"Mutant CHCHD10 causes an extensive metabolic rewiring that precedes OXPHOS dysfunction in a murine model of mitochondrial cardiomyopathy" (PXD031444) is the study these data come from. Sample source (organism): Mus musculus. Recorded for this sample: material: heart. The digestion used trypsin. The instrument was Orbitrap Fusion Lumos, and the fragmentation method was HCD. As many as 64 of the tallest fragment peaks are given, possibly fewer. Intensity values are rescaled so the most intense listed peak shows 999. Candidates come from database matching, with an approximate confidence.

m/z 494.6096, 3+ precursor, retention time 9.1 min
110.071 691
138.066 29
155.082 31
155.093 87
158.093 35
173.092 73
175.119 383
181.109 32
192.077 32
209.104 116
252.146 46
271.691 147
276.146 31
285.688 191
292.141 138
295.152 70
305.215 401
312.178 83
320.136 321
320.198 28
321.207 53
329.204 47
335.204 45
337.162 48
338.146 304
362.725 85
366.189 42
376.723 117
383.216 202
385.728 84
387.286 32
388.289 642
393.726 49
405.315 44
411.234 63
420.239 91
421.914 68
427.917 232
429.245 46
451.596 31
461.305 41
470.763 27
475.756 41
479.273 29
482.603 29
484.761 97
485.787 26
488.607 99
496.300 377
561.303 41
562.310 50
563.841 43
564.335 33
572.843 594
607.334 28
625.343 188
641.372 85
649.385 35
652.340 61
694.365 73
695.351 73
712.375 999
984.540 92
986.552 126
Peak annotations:
* 175.119 = y1 +R
* 312.178 = y2 +H
* 383.216 = y3 +A
* 496.300 = y4 +I
* 625.343 = y5 +E
* 712.375 = y6 +S
* 572.843 = y7(2+) +K(+304.21)
* 641.372 = y8(2+) +H
* 427.917 = y8(3+)
* 451.596 = y9(3+) +A
* 338.146 = b3 +EAH
* 385.728 = b4(2+) +K(+304.21)
* 429.245 = b5(2+) +S
* 158.093 = y1-17
* 295.152 = y2-17
* 366.189 = y3-17
* 479.273 = y4-17
* 607.334 = y5-18
* 694.365 = y6-18
* 695.351 = y6-17
* 563.841 = y7-18(2+)
* 564.335 = y7-17(2+)
* 320.136 = b3-18
* 376.723 = b4-18(2+)
* 420.239 = b5-18(2+)
* 484.761 = b6-18(2+)
* 173.092 = a2
* 488.607 = precursor-18(3+)
* 181.109 = internal-AH-28
* 209.104 = internal-AH
* 649.385 = internal-K(+304.21)SE
* 110.071 = imm H
* 305.215 = cleaved tag
Call: EAHK(+304.21)SEIAHR (99%)
Chemical formula: C57[13C]7H105N19[15N]2O19
Monoisotopic mass: 1480.8071 Da
Intensity explained: 71%
Cleavages seen: 9 of 9
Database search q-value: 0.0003
Organism: Mus musculus
Precursor neutral mass: 1480.807 Da
Order not fixed by the main ion series: none